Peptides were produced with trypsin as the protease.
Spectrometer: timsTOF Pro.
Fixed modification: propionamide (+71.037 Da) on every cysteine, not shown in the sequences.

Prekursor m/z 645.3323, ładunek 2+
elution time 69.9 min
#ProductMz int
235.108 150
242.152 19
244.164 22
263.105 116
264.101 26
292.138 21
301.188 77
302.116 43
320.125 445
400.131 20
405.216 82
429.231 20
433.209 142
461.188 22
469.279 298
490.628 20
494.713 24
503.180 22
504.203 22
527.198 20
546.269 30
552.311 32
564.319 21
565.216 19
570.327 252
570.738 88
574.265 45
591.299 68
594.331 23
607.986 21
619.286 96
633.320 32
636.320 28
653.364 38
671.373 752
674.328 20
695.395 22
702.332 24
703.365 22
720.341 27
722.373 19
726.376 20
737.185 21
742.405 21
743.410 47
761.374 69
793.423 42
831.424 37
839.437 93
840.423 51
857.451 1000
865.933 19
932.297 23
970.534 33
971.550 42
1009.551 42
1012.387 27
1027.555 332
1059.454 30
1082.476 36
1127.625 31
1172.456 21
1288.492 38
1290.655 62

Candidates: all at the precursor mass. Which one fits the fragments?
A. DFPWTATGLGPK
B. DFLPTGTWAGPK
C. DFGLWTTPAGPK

Choice C (DFGLWTTPAGPK). Compare the matched b and y ions: 4 for A, 4 for B and 14 for C.

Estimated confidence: confident, 99%
Marked peaks:
y2	244.164
y3	301.188
y5	469.279
y6	570.327
y7	671.373
y8	857.451
y8++	429.231
y9	970.534
y10	1027.555
b2	263.105
b3	320.125
b4	433.209
b5	619.286
b6	720.341
y6-H2O	552.311
y7-H2O	653.364
y8-H2O	839.437
y8-NH3	840.423
y10-H2O	1009.551
b3-H2O	302.116
b6-H2O	702.332
a2	235.108
a4	405.216
precursor-H2O++	636.320